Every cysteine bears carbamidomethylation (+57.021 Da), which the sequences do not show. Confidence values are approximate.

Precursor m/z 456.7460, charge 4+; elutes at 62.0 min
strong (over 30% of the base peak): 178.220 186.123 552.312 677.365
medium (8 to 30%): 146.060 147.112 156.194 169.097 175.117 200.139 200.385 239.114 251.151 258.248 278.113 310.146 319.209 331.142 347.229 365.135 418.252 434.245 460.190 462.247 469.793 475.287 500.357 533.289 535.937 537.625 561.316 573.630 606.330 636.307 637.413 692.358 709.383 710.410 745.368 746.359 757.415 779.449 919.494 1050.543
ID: NVPNLHVMK(gg)AMQSLK
Confidence: high
Monoisotopic mass: 1822.9546 Da; Precursor mass error: +0.2 ppm; Bonds covered: 8 of 14
Explained peaks:
m/z 147.112: y1
m/z 347.229: y3
m/z 475.287: y4
m/z 606.330: y5
m/z 677.365: y6
m/z 919.494: y7
m/z 1050.543: y8
m/z 537.625: y13 3+
m/z 186.123: a2
m/z 331.142: internal-AMQ
m/z 462.247: internal-PNLH
m/z 561.316: internal-PNLHV
m/z 692.358: internal-PNLHVM

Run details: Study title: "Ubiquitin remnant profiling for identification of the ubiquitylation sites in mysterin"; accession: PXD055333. The sample under study is from Homo sapiens. Conditions of this sample: strain: HEK293T; material: cells; genotype: mysterin RING finger and RZ finger mutant (H4014N/H4509A) overexpression; extract: K-ε-GG ubiquitin remnant peptide enrichment. Protease for the digest: trypsin. The measurements used Orbitrap Fusion Lumos as the mass spectrometer and HCD for fragmentation.